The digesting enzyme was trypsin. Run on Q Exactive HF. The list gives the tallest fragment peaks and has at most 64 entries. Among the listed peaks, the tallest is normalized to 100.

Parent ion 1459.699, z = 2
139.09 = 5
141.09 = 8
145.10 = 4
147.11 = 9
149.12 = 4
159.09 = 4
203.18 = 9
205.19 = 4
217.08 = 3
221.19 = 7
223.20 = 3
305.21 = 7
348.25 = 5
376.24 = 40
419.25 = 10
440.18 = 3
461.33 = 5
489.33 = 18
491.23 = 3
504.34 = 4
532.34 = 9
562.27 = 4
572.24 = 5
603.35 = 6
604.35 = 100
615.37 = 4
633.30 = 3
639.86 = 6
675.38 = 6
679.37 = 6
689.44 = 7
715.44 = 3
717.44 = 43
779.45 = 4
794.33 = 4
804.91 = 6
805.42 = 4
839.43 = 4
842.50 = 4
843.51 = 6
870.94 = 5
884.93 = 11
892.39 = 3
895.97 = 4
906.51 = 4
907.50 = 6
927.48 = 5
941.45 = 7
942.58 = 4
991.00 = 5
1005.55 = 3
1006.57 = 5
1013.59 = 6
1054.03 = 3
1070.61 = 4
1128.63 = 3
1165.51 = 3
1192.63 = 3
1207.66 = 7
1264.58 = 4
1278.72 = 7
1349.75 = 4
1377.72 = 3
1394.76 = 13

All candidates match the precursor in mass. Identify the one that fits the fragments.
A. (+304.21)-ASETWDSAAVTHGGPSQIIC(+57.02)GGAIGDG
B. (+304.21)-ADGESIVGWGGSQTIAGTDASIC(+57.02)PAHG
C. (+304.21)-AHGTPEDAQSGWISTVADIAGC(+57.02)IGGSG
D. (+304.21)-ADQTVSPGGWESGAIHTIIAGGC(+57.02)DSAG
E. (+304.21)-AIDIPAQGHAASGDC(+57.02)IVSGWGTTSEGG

Answer E: (+304.21)-AIDIPAQGHAASGDC(+57.02)IVSGWGTTSEGG. How many b and y ions match? 1 for A, 1 for B, 2 for C, 1 for D and 13 for E.

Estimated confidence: high
Labelled peaks:
| m/z | ion |
|---|---|
| 159.09 | immonium W |
| 217.08 | int SE |
| 348.25 | a1 |
| 376.24 | b1 |
| 461.33 | a2 |
| 489.33 | b2 |
| 491.23 | int PAQGH |
| 562.27 | int PAQGHA |
| 604.35 | b3 |
| 689.44 | a4 |
| 717.44 | b4 |
| 794.33 | y8 |
| 804.91 | b14++ |
| 884.93 | b15++ |
| 991.00 | b17++ |
| 1013.59 | b7 |
| 1054.03 | b19-H2O++ |
| 1070.61 | b8 |
| 1207.66 | b9 |
| 1278.72 | b10 |
| 1349.75 | b11 |